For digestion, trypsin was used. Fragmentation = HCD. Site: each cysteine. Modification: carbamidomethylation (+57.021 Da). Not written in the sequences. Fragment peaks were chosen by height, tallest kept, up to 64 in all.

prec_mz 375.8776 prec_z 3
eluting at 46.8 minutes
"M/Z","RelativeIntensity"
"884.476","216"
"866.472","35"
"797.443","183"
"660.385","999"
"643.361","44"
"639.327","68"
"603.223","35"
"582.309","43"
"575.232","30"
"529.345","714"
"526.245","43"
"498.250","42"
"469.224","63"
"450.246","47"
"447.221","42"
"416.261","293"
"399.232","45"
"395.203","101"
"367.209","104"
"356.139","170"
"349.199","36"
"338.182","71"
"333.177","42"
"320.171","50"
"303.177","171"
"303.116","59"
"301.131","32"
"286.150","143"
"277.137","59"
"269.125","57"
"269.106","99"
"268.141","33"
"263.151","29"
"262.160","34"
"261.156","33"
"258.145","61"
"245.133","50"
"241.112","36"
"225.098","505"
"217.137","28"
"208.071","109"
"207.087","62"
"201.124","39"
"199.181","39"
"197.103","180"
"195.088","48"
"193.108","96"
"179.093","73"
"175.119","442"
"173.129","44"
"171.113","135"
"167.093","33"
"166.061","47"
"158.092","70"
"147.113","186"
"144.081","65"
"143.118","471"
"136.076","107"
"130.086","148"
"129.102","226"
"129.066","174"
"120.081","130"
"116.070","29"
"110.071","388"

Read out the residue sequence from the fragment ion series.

The 3+ precursor ion, m/z 375.8776, has neutral mass 1124.611 Da.

Beginning at water plus a proton (19.018), read the y ions from the C-terminus:
y1 175.119: +156.101 = R
y2 303.177: +128.058 = Q
y3 416.261: +113.084 = L/I
y4 529.345: +113.084 = L/I
y5 660.385: +131.040 = M
y6 797.443: +137.058 = H
y7 884.476: +87.033 = S
How far from the last y ion to MH+? 241.14 = tentatively L/I + Q, order unknown

So far the sequence reads <gap 241.14>SHMLLQR, with masses in place of the unread parts. Leu and Ile weigh the same, so both are written L.

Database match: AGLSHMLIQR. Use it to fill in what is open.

241.14 = AGL (calculated 241.143)
Whole peptide: calculated 1124.612 Da, measured 1124.611.

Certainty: 99%
Labelled peaks: {"H immonium": 110.071, "b2": 129.066, "GL-CO internal": 143.118, "y1-NH3": 158.092, "GL internal": 171.113, "LS-CO internal": 173.129, "y1": 175.119, "SH-CO internal": 197.103, "LS internal": 201.124, "SH-H2O internal": 207.087, "ML-CO internal": 217.137, "SH internal": 225.098, "HM-CO internal": 241.112, "ML internal": 245.133, "GLS internal": 258.145, "HM internal": 269.106, "y2-NH3": 286.150, "y2": 303.177, "LSH-H2O internal": 320.171, "LSH internal": 338.182, "SHM internal": 356.139, "GLSH internal": 395.203, "y3": 416.261, "LSHM internal": 469.224, "y4": 529.345, "y5-NH3": 643.361, "y5": 660.385, "y6": 797.443, "y7-H2O": 866.472, "y7": 884.476}